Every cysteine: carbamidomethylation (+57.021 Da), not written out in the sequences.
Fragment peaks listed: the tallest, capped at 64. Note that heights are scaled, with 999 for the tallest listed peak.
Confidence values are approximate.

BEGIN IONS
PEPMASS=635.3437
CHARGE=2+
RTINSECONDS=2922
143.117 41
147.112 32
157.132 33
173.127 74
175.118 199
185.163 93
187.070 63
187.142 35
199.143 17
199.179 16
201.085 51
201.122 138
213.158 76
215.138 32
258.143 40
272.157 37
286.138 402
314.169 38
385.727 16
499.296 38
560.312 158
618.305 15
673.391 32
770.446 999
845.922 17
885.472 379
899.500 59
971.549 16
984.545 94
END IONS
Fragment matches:
  175.118 y1 +R
  560.312 y6
  673.391 y7 +L
  770.446 y8 +P
  385.727 y8++
  885.472 y9 +D
  984.545 y10 +V
  187.070 b2 +AD
  286.138 b3 +V
  258.143 a3
  173.127 int(SI-CO)
  199.143 int(VV)
  201.122 int(SI)
  272.157 int(ASI)
  314.169 int(DVV)
Candidate sequences:
- ADVVDPLGGASIR (prob. 0.99)
PTMs: none
Elemental formula: C54H92N16O19
Precursor error: +0.3 ppm
Explained intensity: 83%
Observed mass: 1268.673 Da
Order not fixed by the main ion series: A1-D2, G8-I12

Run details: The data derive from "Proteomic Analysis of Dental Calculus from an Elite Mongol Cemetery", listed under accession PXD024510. Sample conditions: organism: Homo sapiens; material: dental calculus (archaeological); extract: SP3 protein extraction, trypsin digest. The proteins underwent trypsin digestion. Recorded on Q Exactive.